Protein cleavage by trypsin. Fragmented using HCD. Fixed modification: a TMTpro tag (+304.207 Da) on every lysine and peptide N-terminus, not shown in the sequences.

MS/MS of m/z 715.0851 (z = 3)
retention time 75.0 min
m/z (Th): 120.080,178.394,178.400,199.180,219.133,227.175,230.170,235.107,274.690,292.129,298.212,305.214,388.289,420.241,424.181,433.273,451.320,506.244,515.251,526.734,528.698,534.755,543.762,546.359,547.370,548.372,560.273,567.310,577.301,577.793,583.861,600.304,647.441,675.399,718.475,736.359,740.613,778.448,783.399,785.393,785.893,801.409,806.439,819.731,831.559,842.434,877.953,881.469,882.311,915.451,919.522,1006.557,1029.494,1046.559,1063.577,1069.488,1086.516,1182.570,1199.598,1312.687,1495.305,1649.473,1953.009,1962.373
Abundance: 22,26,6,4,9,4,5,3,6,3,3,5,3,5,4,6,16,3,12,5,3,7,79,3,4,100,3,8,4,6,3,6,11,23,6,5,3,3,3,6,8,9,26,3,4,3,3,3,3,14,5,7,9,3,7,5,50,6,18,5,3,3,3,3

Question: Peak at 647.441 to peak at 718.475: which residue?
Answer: The spacing comes out at 71.034. That corresponds to alanine (A), residue mass 71.037.

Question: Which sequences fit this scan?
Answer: DFFSNNGILLAVPK (near certain, 99%)

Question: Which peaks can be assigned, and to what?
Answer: y1 451.320, y2 548.372, y2^2 274.690, y3 647.441, y4 718.475, y5 831.559, b1 420.241, b2 567.310, b4 801.409, b5 915.451, b6 1029.494, b7 1086.516, b8 1199.598, b9 1312.687, b4-18 783.399, b7-17 1069.488, b8-17 1182.570, int(IL-28) 199.180, int(IL) 227.175, int(FS) 235.107, int(LLA) 298.212, imm F 120.080, tag ion 305.214

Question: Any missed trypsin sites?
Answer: No missed sites.

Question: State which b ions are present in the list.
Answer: b1, b2, b4, b5, b6, b7, b8 and b9.

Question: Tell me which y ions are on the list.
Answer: y1, y2, y3, y4 and y5.